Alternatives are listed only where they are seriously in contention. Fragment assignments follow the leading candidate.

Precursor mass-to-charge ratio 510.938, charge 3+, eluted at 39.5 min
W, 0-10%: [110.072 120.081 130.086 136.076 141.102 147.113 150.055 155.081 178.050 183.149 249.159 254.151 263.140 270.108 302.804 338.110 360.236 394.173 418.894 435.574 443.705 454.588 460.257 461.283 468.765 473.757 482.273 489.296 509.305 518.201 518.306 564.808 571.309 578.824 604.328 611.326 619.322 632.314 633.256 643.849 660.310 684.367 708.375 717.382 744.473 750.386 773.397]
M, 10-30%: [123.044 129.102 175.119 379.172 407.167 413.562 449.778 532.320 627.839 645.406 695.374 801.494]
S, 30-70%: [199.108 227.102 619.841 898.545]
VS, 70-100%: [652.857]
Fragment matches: 110.072 = immonium H, 155.081 = int(PG), 175.119 = y1, 199.108 = a2, 227.102 = b2, 254.151 = int(PGV), 270.108 = int(PGD), 360.236 = y3, 394.173 = b8^2+, 407.167 = int(PGDH), 435.574 = y13^3+, 443.705 = b9^2+, 449.778 = y9^2+, 461.283 = y4, 509.305 = y10-H2O^2+, 518.306 = y10^2+, 532.320 = y5, 604.328 = y12^2+, 643.849 = y13-H2O^2+, 645.406 = y6, 652.857 = y13^2+, 708.375 = y14-H2O^2+, 717.382 = y14^2+, 744.473 = y7, 801.494 = y8, 898.545 = y9
ID: PEPGDHPGVLATGKR - 99%
Modifications: none | Elemental formula: C66H107N21O21 | Explained intensity: 62% | Cleavages seen: 12 of 14 | From protein: Uridine-cytidine kinase 1 (Uck1, P52623) | Protein's organism: Mus musculus | Observed mass: 1529.792 Da | Peptide ends: one end was not made by the enzyme | Order taken from the database: G4-D5, G13-K14

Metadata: Sampled organism(s): Mus musculus. The sample: strain: NRAS-mutated mouse melanoma cells; material: cultured melanoma cells; medium: HAM F-12 with 10% fetal bovine serum; extract: anti-ARAF immunoprecipitation, on-bead tryptic digest. Enzyme: trypsin. MS instrument: Q Exactive HF-X | fragmentation: HCD.